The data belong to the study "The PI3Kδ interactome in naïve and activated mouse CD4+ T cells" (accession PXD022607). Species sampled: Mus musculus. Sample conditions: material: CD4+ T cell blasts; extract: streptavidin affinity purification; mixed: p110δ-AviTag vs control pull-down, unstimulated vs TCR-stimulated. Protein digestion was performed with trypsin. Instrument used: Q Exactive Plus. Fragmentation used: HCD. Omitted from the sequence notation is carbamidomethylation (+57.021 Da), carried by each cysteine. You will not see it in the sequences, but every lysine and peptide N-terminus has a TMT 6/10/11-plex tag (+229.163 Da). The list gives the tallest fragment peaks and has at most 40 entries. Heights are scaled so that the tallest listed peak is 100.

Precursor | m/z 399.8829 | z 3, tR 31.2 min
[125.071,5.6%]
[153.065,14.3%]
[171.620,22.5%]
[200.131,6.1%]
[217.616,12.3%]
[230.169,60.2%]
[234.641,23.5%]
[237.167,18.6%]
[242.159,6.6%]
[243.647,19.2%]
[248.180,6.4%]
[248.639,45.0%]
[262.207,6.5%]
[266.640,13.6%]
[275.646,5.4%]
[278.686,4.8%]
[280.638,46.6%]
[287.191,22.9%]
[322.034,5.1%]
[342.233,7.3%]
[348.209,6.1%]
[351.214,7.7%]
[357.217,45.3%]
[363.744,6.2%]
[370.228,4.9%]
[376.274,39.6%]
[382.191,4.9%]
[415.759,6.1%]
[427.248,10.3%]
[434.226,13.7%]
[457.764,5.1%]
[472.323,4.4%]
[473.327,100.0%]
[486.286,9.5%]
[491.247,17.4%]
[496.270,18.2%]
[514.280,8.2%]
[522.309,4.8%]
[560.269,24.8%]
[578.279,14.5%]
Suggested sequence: GM[+15.9949]GSM[+15.9949]PK
Reliability: very strong, 99%
Mods: oxidation on M2 and oxidation on M5 | Monoisotopic mass: 1196.6299 Da | Bond coverage: 6 of 6 | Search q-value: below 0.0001 | Source protein: Coronin-1B (Coro1b, Q9WUM3) | Position in protein: 318-324 | Precursor neutral mass: 1196.627 Da | Stretches of unproven order: none
What each peak is: 473.327 [y2], 230.169 [whole tag], 376.274 [y1], 560.269 [b4-H2O], 287.191 [b1], 237.167 [y2++], 491.247 [b3], 578.279 [b4], 434.226 [b2], 427.248 [b3-CH4SO], 514.280 [b4-CH4SO], 370.228 [b2-CH4SO]